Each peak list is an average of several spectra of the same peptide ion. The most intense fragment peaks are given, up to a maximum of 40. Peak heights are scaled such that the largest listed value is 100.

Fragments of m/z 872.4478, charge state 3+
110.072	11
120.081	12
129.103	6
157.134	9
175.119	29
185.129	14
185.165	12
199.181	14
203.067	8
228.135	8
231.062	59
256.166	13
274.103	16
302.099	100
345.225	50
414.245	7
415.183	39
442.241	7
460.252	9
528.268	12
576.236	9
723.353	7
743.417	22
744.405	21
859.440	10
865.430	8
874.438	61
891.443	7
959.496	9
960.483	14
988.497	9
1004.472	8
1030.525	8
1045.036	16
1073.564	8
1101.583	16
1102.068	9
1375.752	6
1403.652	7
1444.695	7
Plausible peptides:
- DDAIIILDPVNQDVITDGLNNGIR with a sodium ion in place of a proton (+21.982 Da); the site is not settled - good
Marked peaks: 302.099 b3, 231.062 b2, 345.225 y3, 415.183 b4, 175.119 y1, 743.417 y7, 274.103 a3, 185.129 int AI, 528.268 b5, 959.496 y9, 988.497 b9, 157.134 int AI-28, 203.067 a2, 228.135 int LN, 442.241 y4-17, 1444.695 b13, 891.443 b8

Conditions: The origin of the sample is Escherichia coli. Fragmentation technique: HCD.